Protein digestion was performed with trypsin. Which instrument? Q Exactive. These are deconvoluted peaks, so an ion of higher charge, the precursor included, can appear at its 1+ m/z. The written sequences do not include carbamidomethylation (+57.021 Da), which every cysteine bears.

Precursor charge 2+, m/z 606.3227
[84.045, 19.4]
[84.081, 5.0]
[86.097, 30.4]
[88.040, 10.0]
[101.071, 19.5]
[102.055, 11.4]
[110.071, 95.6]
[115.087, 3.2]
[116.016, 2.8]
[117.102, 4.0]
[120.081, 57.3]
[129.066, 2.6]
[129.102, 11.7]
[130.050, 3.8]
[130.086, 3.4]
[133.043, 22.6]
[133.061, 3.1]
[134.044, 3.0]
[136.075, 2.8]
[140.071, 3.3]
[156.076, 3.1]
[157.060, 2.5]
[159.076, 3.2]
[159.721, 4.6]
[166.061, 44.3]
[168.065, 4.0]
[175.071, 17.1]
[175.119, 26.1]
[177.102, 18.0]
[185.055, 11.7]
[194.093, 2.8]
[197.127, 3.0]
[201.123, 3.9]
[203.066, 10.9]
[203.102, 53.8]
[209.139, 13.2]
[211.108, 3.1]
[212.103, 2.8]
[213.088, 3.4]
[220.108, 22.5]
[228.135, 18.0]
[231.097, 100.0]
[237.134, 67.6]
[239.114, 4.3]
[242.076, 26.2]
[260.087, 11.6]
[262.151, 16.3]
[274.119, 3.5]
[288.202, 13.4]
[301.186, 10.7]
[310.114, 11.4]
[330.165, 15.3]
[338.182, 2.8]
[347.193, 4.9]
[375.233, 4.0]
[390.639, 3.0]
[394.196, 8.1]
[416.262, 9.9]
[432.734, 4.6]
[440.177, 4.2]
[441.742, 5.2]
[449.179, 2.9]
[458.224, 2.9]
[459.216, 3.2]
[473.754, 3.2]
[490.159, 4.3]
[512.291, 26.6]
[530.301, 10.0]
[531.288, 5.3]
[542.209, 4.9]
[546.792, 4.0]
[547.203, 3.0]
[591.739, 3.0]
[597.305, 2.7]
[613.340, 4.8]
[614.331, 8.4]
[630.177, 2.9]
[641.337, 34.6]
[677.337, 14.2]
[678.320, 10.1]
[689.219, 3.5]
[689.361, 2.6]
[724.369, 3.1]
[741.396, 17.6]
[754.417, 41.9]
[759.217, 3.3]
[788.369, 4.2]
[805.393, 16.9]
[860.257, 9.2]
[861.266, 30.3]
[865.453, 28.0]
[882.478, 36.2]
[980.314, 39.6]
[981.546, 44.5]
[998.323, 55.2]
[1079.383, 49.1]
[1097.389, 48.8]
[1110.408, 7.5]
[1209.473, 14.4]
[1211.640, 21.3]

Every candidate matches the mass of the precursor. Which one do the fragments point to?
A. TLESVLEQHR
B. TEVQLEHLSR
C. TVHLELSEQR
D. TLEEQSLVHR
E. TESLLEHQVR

Answer: B

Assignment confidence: confident, 99%
Peak identities:
b2 231.097
immonium H 110.071
a2 203.102
y8 981.546
y6 754.417
y7 882.478
y5 641.337
immonium L/I 86.097
y7-NH3 865.453
y4 512.291
y1 175.119
precursor 1211.640
immonium Q 101.071
immonium E-H2O 84.045
y2 262.151
b3 330.165
immonium E 102.055
y7 2+ 441.742
y7-H2O 2+ 432.734
y3 375.233
y9-H2O 2+ 546.792
b2-H2O 213.088
b4 458.224
internal HLS 338.182